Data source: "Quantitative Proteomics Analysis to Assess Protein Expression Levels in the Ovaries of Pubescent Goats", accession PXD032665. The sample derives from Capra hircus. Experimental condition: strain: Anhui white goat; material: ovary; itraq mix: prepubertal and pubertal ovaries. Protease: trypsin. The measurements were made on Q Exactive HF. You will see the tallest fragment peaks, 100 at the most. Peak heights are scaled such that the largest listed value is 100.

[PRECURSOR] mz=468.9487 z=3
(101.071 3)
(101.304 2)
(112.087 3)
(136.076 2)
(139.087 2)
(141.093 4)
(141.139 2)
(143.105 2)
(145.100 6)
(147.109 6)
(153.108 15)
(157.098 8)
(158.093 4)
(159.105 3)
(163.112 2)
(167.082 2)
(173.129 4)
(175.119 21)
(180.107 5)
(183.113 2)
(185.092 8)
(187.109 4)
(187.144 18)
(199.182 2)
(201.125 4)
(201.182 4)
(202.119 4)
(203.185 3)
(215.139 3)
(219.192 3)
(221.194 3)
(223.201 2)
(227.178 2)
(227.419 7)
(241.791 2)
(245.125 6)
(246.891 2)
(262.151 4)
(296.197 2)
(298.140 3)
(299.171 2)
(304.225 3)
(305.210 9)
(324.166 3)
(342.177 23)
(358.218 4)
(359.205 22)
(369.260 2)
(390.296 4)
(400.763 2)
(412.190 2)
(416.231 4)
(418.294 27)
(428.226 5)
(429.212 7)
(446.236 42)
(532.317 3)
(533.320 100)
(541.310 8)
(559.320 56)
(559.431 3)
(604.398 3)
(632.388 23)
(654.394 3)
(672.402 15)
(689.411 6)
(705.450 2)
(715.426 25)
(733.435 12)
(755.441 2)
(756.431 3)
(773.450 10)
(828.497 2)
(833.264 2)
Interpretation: (itraq8)-LDVTILSPSR
ID confidence: confident, 99%
Runners-up: none
Modified residues: an iTRAQ 8-plex tag on the N-terminus; Chemical formula: C55[13C]7H109N16[15N]O19; Backbone bonds with an ion: 9 of 9; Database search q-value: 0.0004; Neutral mass: 1403.824 Da
Labelled peaks:
immonium R-NH3: 112.087
int(SP-CO): 157.098
y1-NH3: 158.093
int(SP-H2O): 167.082
int(VT-CO): 173.129
y1: 175.119
y3 2+: 180.107
int(VT-H2O): 183.113
int(SP): 185.092
int(TI-CO): 187.144
int(VT): 201.125
int(TI): 215.139
y2-NH3: 245.125
y2: 262.151
whole tag: 305.210
y3-NH3: 342.177
y3: 359.205
a1: 390.296
b1: 418.294
y4-H2O: 428.226
y4-NH3: 429.212
y4: 446.236
b2: 533.320
y5-H2O: 541.310
y5: 559.320
a3: 604.398
b3: 632.388
y6-H2O: 654.394
y6: 672.402
b4-H2O: 715.426
b4: 733.435
y7-H2O: 755.441
y7-NH3: 756.431
y7: 773.450
b5-H2O: 828.497